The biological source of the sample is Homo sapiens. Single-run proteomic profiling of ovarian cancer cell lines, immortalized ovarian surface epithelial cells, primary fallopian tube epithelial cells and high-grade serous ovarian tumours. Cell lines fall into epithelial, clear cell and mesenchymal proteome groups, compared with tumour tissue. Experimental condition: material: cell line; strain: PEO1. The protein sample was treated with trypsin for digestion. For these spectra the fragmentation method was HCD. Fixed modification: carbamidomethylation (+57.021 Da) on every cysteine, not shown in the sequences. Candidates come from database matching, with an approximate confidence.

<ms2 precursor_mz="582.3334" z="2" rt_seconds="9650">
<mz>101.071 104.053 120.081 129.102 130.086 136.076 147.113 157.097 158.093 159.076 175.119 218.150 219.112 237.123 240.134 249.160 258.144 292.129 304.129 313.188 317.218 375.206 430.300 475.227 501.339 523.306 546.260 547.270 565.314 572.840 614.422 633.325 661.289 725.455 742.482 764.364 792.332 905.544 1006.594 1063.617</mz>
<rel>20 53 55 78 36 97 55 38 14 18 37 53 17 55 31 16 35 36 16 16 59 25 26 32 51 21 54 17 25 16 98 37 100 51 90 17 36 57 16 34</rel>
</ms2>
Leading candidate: VGTYQLAIVAK with an M+1 precursor
Confidence: 90%
Modifications: none
Molecular formula: C54H91N13O15
Calculated mass: 1161.6758 Da
Share of listed intensity explained: 63%
Protein: Methylthioribose-1-phosphate isomerase (MRI1, Q9BV20)
Position in protein: 260-270
Protein's organism: Homo sapiens
Precursor neutral mass: 1162.652 Da (M+1 peak)
Stretches of unproven order: none
Fragment ions: imm(Q) at 101.07, a2 at 129.10, y1-NH3 at 130.09, imm(Y) at 136.08, y1 at 147.11, b2 at 157.10, GT internal at 159.08, y2 at 218.15, b3-H2O at 240.13, b3 at 258.14, YQ internal at 292.13, QLA internal at 313.19, y3 at 317.22, y4 at 430.30, y5 at 501.34, y10-H2O++ at 523.31, precursor-H2O++ at 572.84, y6 at 614.42, y7-NH3 at 725.46, y7 at 742.48, y8 at 905.54, y9 at 1006.59, y10 at 1063.62